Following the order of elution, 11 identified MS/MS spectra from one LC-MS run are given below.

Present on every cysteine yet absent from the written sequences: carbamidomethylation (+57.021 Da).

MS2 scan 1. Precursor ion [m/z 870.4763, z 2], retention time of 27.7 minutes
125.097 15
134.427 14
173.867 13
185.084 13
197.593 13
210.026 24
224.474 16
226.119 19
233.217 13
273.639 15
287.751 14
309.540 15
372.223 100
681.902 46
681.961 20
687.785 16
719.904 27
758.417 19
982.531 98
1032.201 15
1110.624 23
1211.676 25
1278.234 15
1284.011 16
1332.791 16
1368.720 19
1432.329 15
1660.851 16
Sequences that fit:
1. LGMVQTKPNLSQAPQK (highly likely, 90%)
Molecular formula: C75H130N22O23S
Calculated mass: 1738.9400 Da
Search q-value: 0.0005
Taxon: Synechocystis sp.
Fragment matches: 226.119 internal PQ, 372.223 y3, 719.904 y13²⁺, 758.417 b7, 982.531 y9, 1110.624 y10, 1211.676 y11, 1368.720 b13

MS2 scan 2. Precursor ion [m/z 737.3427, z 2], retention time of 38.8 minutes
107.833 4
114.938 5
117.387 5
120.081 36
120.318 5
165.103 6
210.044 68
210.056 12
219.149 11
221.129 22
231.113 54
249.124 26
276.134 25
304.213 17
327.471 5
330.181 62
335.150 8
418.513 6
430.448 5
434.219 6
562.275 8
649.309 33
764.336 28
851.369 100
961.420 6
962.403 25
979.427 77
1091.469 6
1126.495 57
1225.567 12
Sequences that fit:
1. FTVFQSDSGAVCR (almost certain, 99%)
Molecular formula: C63H96N18O21S
Calculated mass: 1472.6718 Da
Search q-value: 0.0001
Taxon: Synechocystis sp.
Fragment matches: 120.081 F immonium, 221.129 a2, 231.113 b2-H2O, 249.124 b2, 276.134 internal FQ, 330.181 b3-H2O, 335.150 y2, 434.219 y3, 562.275 y5, 649.309 y6, 764.336 y7, 851.369 y8, 961.420 y9-H2O, 962.403 y9-NH3, 979.427 y9, 1126.495 y10, 1225.567 y11

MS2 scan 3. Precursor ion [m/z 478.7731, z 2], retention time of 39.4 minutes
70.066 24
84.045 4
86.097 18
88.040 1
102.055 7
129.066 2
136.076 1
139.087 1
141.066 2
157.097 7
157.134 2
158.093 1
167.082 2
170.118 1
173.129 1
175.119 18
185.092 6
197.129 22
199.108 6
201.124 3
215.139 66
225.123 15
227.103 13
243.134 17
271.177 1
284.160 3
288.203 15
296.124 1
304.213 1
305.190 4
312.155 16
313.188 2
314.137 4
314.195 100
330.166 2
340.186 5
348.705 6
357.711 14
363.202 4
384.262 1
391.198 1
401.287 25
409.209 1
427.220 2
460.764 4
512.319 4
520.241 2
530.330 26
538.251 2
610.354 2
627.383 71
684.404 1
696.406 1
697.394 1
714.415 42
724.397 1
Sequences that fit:
1. ELSPELLR (almost certain, 99%)
Molecular formula: C42H73N11O14
Calculated mass: 955.5338 Da
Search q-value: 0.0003
Taxon: Synechocystis sp.
Fragment matches: 70.066 P immonium, 84.045 E-H2O immonium, 86.097 L/I immonium, 102.055 a1, 157.097 internal SP-CO, 158.093 y1-NH3, 167.082 internal SP-H2O, 173.129 internal LS-CO, 175.119 y1, 185.092 internal SP, 199.108 internal PE-CO, 201.124 internal LS, 215.139 a2, 225.123 b2-H2O, 227.103 internal PE, 243.134 b2, 271.177 y2-NH3, 288.203 y2, 296.124 internal SPE-H2O, 305.190 y5-H2O²⁺, 312.155 b3-H2O, 314.137 internal SPE, 314.195 y5²⁺, 330.166 b3, 340.186 internal PEL, 348.705 y6-H2O²⁺, 357.711 y6²⁺, 384.262 y3-NH3, 401.287 y3, 409.209 b4-H2O, 427.220 b4, 512.319 y4-H2O, 530.330 y4, 538.251 b5-H2O, 610.354 y5-NH3, 627.383 y5, 696.406 y6-H2O, 697.394 y6-NH3, 714.415 y6

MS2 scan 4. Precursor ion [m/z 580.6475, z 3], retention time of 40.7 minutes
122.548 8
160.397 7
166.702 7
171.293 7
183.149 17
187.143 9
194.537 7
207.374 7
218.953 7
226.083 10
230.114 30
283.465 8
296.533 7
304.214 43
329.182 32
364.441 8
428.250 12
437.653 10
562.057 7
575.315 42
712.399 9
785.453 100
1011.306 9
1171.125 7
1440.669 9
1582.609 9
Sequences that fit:
1. TQVVVGQNEPIESALR (highly likely, 90%)
Molecular formula: C74H126N22O26
Calculated mass: 1738.9214 Da
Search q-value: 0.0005
Taxon: Synechocystis sp.
Fragment matches: 230.114 b2, 329.182 b3, 428.250 b4, 575.315 y5, 712.399 b7, 785.453 y7

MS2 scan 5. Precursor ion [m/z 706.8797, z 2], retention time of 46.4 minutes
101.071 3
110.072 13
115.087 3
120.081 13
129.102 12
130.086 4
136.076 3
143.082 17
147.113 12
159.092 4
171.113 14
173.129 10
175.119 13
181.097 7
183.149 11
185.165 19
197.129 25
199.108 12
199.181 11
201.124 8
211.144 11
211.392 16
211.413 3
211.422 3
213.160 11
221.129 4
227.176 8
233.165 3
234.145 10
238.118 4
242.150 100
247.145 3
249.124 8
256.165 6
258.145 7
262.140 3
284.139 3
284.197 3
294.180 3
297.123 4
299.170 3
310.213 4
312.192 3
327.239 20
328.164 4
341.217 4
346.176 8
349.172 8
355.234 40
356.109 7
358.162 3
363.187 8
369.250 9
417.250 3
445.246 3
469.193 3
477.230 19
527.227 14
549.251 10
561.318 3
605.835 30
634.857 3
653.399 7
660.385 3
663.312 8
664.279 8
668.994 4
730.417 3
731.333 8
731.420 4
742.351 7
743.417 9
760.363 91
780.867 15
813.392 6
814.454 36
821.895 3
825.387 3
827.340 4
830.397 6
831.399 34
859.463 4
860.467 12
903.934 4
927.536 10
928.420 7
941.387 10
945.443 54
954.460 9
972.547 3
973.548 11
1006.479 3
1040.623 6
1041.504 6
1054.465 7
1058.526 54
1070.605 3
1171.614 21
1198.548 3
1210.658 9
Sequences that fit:
1. ENELIAQLAQQR (highly likely, 90%)
Molecular formula: C59H101N19O21
Calculated mass: 1411.7419 Da
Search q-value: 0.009
Taxon: Synechocystis sp.
Fragment matches: 101.071 Q immonium, 175.119 y1, 356.109 b3-NH3, 469.193 b4-NH3, 743.417 y6, 814.454 y7, 927.536 y8, 1040.623 y9

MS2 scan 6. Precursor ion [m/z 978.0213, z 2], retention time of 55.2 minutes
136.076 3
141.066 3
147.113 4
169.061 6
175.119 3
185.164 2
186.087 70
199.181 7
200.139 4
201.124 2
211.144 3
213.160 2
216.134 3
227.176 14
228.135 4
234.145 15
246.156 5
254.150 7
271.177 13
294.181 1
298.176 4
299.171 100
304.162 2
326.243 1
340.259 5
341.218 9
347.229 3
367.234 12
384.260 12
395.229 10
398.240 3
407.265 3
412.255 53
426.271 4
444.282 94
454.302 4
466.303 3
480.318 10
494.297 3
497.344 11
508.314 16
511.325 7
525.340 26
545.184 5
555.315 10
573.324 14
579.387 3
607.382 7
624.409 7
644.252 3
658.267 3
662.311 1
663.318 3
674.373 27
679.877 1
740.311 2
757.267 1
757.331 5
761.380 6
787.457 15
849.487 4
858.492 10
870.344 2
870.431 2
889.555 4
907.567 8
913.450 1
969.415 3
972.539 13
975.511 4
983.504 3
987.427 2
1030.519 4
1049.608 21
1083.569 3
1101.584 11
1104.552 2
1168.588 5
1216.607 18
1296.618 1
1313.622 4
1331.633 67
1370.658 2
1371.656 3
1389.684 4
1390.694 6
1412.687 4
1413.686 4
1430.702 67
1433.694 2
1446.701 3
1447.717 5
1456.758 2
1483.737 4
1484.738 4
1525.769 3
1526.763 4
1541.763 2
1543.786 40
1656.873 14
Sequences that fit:
1. ANILLVDDENALTEPLSK (almost certain, 99%)
Molecular formula: C85H143N21O31
Calculated mass: 1954.0259 Da
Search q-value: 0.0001
Taxon: Synechocystis sp.
Fragment matches: 147.113 y1, 169.061 b2-NH3, 185.164 internal LV-CO, 186.087 b2, 199.181 internal IL-CO, 200.139 internal NI-CO, 201.124 internal LS, 211.144 internal PL, 213.160 internal LV, 216.134 y2-H2O, 227.176 internal IL, 228.135 internal NI, 234.145 y2, 271.177 a3, 298.176 internal PLS, 299.171 b3, 326.243 internal LLV, 340.259 internal ILL, 341.218 internal NIL, 347.229 y3, 384.260 a4, 395.229 b4-NH3, 412.255 b4, 426.271 y4-H2O, 444.282 y4, 454.302 internal NILL, 497.344 a5, 508.314 b5-NH3, 525.340 b5, 555.315 y5-H2O, 573.324 y5, 607.382 b6-NH3, 624.409 b6, 674.373 y6, 787.457 y7, 858.492 y8, 972.539 y9, 983.504 b9, 1083.569 y10-H2O, 1101.584 y10, 1168.588 b11, 1216.607 y11, 1313.622 y12-H2O, 1331.633 y12, 1412.687 y13-H2O, 1413.686 y13-NH3, 1430.702 y13, 1525.769 y14-H2O, 1526.763 y14-NH3, 1543.786 y14, 1656.873 y15
Apparently also in the isolation window: DLEDLRDLGANSALGPSTETIVTEADAR/3 at m/z 977.15, with 175.119 y1, 246.156 y2, 662.311 y6, 761.380 y7, 975.511 y9, 1104.552 y10, 1370.658 b13, 1389.684 y13, 1446.701 y14, 1483.737 b14

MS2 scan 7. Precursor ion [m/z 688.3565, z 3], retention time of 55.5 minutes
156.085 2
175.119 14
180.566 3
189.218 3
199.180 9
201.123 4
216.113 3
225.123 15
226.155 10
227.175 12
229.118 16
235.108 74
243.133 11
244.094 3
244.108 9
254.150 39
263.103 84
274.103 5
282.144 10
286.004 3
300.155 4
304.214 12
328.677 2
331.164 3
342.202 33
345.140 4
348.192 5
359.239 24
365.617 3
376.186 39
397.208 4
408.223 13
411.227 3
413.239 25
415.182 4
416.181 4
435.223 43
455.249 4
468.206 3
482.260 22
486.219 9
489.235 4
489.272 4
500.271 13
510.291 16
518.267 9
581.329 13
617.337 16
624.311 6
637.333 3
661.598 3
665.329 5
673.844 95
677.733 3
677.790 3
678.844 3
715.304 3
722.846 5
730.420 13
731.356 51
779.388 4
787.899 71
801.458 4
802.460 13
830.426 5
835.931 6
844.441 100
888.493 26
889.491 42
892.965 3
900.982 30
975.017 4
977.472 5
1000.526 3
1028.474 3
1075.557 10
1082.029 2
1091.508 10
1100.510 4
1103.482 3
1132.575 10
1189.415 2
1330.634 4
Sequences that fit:
1. DFILLDVRNPNEYDIAR (almost certain, 99%)
Molecular formula: C92H143N25O29
Calculated mass: 2062.0484 Da
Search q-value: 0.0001
Taxon: Synechocystis sp.
Fragment matches: 175.119 y1, 199.180 internal IL-CO, 201.123 internal LD-CO, 227.175 internal IL, 229.118 internal LD, 235.108 a2, 244.094 internal NE, 263.103 b2, 300.155 internal DIA, 342.202 internal LLD, 348.192 a3, 359.239 y3, 376.186 b3, 489.235 y8²⁺, 489.272 b4, 624.311 y10²⁺, 637.333 y5, 665.329 y11-NH3²⁺, 673.844 y11²⁺, 722.846 y12-NH3²⁺, 731.356 y12²⁺, 779.388 y13-NH3²⁺, 787.899 y13²⁺, 835.931 y14-NH3²⁺, 844.441 y14²⁺, 900.982 y15²⁺, 977.472 y8, 1091.508 y9

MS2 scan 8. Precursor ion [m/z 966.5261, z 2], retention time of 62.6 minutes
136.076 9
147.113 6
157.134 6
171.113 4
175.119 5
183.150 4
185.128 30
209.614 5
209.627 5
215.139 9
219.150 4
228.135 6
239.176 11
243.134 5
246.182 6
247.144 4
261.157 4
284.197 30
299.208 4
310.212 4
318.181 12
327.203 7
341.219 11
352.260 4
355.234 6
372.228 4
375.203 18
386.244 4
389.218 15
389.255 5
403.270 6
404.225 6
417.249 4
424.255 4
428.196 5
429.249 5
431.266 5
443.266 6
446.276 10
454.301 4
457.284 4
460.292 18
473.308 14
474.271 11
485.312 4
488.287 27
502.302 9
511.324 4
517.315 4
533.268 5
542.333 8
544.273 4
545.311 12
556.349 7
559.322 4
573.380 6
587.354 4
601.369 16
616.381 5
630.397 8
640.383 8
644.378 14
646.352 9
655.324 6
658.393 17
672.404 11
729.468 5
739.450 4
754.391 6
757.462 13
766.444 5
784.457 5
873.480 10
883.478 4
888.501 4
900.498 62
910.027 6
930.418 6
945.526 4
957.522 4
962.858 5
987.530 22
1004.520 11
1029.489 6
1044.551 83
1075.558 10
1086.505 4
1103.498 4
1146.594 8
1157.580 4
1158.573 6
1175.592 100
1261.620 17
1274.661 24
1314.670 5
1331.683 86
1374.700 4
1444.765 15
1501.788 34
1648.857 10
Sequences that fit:
1. IAVFGLGVMGSPMAQNLVK (almost certain, 99%)
Molecular formula: C87H146N22O23S2
Calculated mass: 1931.0373 Da
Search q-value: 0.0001
Taxon: Synechocystis sp.
Fragment matches: 147.113 y1, 157.134 a2, 171.113 internal AV, 185.128 b2, 219.150 internal VF-CO, 228.135 internal NL, 246.182 y2, 247.144 internal VF, 284.197 b3, 318.181 internal AVF, 327.203 internal NLV, 375.203 internal AVFG, 403.270 a4, 417.249 internal VFGL, 428.196 internal PMAQ, 431.266 b4, 460.292 a5, 473.308 y4, 488.287 b5, 573.380 a6, 601.369 b6, 630.397 a7, 640.383 b7-H2O, 655.324 internal PMAQNL, 658.393 b7, 672.404 y6, 729.468 a8, 739.450 b8-H2O, 757.462 b8, 883.478 y8-NH3, 888.501 b9, 900.498 y8, 945.526 b10, 957.522 prec-H2O²⁺, 987.530 y9, 1044.551 y10, 1157.580 y11-H2O, 1158.573 y11-NH3, 1175.592 y11, 1274.661 y12, 1331.683 b14, 1444.765 y14, 1501.788 y15, 1648.857 y16

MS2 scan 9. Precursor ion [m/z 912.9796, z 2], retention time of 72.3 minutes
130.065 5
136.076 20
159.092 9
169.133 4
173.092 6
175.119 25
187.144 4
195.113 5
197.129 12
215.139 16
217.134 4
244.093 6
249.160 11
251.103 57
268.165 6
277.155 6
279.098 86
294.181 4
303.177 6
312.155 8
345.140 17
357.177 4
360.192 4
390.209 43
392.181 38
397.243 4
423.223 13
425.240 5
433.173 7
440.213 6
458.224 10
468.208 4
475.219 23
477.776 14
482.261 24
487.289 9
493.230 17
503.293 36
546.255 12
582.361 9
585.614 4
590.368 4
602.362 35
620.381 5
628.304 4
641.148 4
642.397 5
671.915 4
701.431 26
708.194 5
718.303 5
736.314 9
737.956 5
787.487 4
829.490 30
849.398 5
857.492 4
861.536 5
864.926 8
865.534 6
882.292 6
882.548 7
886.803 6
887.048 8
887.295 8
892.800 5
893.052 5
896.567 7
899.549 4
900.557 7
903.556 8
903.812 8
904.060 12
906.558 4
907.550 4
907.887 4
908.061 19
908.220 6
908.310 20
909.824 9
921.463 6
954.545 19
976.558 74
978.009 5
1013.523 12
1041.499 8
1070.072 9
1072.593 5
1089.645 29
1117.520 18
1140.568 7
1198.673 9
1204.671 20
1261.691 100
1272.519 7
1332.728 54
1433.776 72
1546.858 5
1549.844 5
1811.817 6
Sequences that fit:
1. DYITAGDIFQVVLSQR (almost certain, 99%)
Molecular formula: C82H129N21O26
Calculated mass: 1823.9418 Da
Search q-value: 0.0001
Taxon: Synechocystis sp.
Fragment matches: 136.076 Y immonium, 173.092 internal TA, 175.119 y1, 187.144 internal IT-CO, 197.129 internal IT-H2O, 215.139 internal IT, 244.093 internal AGD, 249.160 internal YI-CO, 251.103 a2, 277.155 internal YI, 279.098 b2, 303.177 y2, 345.140 internal TAGD, 357.177 internal AGDI, 390.209 y3, 392.181 b3, 475.219 b4-H2O, 493.230 b4, 503.293 y4, 546.255 b5-H2O, 602.362 y5, 701.431 y6, 718.303 b7-H2O, 736.314 b7, 829.490 y7, 849.398 b8, 976.558 y8, 1089.645 y9, 1204.671 y10, 1261.691 y11, 1332.728 y12, 1433.776 y13, 1546.858 y14

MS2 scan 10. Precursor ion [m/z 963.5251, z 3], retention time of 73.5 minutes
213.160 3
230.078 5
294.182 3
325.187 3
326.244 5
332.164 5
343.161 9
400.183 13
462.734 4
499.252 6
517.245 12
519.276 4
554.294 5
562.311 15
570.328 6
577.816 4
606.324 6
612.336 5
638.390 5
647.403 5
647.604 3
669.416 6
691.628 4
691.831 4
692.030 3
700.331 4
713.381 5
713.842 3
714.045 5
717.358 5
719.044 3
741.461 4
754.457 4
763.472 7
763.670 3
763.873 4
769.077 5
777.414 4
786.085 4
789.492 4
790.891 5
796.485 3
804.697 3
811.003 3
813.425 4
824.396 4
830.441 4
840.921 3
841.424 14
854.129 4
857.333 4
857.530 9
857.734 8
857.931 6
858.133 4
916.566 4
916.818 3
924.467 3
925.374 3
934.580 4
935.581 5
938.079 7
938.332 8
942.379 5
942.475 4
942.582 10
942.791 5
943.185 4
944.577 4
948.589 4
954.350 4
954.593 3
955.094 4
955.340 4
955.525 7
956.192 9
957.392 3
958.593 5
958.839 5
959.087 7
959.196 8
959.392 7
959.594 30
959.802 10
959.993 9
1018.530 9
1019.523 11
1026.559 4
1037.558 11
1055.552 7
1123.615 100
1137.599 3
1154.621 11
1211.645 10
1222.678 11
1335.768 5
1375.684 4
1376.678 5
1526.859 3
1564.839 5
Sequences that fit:
1. IAM(ox)ANPQVTLVGINDLVPASNLAYLFK (almost certain, 99%)
Molecular formula: C132H214N32O38S
Calculated mass: 2887.5518 Da
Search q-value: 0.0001
Taxon: Synechocystis sp.
Fragment matches: 294.182 y2, 325.187 internal PQV, 332.164 b3, 343.161 internal IND, 400.183 internal GIND, 517.245 b5, 554.294 internal PASNLA, 562.311 y10²⁺, 570.328 y4, 638.390 internal PQVTLV, 754.457 y6, 813.425 a8, 824.396 b8-NH3, 841.424 b8, 924.467 b9-H2O, 942.475 b9, 955.525 y8, 1026.559 y9, 1055.552 b10, 1123.615 y10, 1137.599 b11-NH3, 1154.621 b11, 1211.645 b12, 1222.678 y11, 1335.768 y12, 1564.839 y14

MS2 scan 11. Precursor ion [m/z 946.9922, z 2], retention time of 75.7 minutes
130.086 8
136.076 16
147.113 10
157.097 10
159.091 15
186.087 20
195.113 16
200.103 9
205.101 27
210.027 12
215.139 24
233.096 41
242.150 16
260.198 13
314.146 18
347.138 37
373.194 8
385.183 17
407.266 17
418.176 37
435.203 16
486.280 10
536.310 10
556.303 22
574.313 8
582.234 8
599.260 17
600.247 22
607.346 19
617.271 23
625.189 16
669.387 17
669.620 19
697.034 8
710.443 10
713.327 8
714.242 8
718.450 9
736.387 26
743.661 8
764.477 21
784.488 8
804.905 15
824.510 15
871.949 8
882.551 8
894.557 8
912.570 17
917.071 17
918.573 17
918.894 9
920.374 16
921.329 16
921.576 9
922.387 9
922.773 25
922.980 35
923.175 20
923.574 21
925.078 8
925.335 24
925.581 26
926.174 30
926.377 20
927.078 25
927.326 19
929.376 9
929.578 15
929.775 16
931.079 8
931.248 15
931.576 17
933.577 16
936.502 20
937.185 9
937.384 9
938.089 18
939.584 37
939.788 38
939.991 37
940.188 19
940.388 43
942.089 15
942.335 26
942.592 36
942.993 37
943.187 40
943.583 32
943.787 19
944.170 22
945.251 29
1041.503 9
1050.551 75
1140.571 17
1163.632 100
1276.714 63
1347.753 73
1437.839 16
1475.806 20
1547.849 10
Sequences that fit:
1. TMNAQAIINSIEAEFLK (almost certain, 99%)
Molecular formula: C83H137N21O27S
Calculated mass: 1891.9713 Da
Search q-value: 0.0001
Taxon: Synechocystis sp.
Fragment matches: 130.086 y1-NH3, 147.113 y1, 205.101 a2, 233.096 b2, 260.198 y2, 314.146 internal NAQ, 347.138 b3, 385.183 internal NAQA, 407.266 y3, 418.176 b4, 536.310 y4, 599.260 b6-H2O, 600.247 b6-NH3, 607.346 y5, 617.271 b6, 713.327 b7-NH3, 736.387 y6, 936.502 y8, 1050.551 y9, 1140.571 b11-NH3, 1163.632 y10, 1276.714 y11, 1347.753 y12, 1475.806 y13

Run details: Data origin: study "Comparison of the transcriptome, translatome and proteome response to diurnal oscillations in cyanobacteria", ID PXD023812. The sample derives from Synechocystis sp. PCC 6803 substr. GT-I. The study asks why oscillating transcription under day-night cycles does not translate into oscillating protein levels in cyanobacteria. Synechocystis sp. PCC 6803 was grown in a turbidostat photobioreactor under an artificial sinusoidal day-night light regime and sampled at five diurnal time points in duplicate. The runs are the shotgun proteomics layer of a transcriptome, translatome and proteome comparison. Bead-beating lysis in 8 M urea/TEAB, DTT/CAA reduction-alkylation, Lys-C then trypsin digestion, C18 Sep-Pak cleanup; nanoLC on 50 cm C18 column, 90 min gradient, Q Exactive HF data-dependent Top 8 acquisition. Sample details: strain: PCC 6803 substrain GT-I; material: cells; medium: BG-11; setting: turbidostat photobioreactor, artificial day-night light regime, 7% CO2. The digestion used trypsin. The instrument was Q Exactive HF, and the fragmentation method was HCD.